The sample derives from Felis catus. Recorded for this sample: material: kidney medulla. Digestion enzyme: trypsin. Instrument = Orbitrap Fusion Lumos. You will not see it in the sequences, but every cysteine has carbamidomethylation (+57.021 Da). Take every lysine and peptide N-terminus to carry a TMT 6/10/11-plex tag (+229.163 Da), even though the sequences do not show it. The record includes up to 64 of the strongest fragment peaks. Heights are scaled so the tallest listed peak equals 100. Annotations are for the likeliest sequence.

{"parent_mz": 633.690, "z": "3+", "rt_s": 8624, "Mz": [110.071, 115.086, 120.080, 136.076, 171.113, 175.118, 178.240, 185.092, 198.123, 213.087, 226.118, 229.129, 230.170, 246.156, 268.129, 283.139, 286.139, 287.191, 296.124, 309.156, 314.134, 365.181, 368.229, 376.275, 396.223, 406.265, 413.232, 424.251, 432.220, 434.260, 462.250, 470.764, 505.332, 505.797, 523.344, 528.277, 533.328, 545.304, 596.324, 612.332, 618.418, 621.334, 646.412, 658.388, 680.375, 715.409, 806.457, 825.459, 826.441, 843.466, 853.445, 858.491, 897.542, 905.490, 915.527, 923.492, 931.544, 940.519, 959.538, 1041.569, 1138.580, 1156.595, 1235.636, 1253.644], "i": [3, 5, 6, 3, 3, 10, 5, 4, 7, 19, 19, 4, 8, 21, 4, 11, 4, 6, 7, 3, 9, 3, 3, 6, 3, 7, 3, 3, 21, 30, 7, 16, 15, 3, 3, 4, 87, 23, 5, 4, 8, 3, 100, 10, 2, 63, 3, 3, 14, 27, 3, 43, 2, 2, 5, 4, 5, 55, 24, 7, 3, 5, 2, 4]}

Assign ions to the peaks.
- y1, 175.12
- y2, 246.16
- y4, 432.22
- y5, 545.30
- y6, 658.39
- y7, 715.41
- y8, 843.47
- y9, 940.52
- y9^2, 470.76
- y10, 1041.57
- y11, 1156.60
- y12, 1253.64
- b1, 287.19
- b2, 434.26
- b3, 533.33
- b4, 646.41
- b6, 858.49
- b7, 959.54
- y2-NH3, 229.13
- y5-NH3, 528.28
- y8-H2O, 825.46
- y8-NH3, 826.44
- y8-H2O^2, 413.23
- y9-NH3, 923.49
- y9-NH3^2, 462.25
- y11-H2O, 1138.58
- y12-H2O, 1235.64
- a2, 406.27
- a3, 505.33
- a4, 618.42
- a7, 931.54
- int GL, 171.11
- int PD-CO, 185.09
- int PQ-CO, 198.12
- int PD, 213.09
- int PQ, 226.12
- int PQG, 283.14
- int PDT-H2O, 296.12
- int PDT, 314.13
- int PQGL, 396.22
- imm. F, 120.08
- cleaved tag, 230.17

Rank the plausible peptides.
#1 GFVLPDTPQGLLGEAR, probability 0.99

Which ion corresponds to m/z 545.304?
The ion y5 gives the peak at m/z 545.304; it corresponds to the last 5 residues (LGEAR), charge 1+.

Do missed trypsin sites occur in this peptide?
No missed sites.